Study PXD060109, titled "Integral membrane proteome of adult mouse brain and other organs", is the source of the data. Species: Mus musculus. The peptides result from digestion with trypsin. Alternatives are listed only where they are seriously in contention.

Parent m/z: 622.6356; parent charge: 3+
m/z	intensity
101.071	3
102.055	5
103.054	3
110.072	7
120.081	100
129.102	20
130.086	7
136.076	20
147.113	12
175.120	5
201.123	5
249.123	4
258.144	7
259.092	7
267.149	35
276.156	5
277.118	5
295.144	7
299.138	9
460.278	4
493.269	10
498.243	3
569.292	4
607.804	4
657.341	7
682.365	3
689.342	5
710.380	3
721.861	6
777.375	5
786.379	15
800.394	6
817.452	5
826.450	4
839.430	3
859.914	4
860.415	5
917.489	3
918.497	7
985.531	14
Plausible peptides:
1. FFEEVNDPAKNDALEK - high, 99%
Modified residues: none
Formula: C83H124N20O29
Bond coverage: 10 of 15
Protein match: Very long-chain specific acyl-CoA dehydrogenase, mitochondrial (Acadvl, P50544)
Organism: Mus musculus
Ions assigned: 147.11 -> y1, 276.16 -> y2, 460.28 -> y4, 689.34 -> y6, 985.53 -> y9, 493.27 -> y9++, 607.80 -> y11++, 657.34 -> y12++, 721.86 -> y13++, 786.38 -> y14++, 859.91 -> y15++, 295.14 -> b2, 129.10 -> y1-H2O, 130.09 -> y1-NH3, 258.14 -> y2-H2O, 777.38 -> y14-H2O++, 267.15 -> a2, 249.12 -> internal-FE-CO, 259.09 -> internal-EE, 277.12 -> internal-FE, 102.06 -> immonium E, 120.08 -> immonium F, 860.42 -> y15++ iso1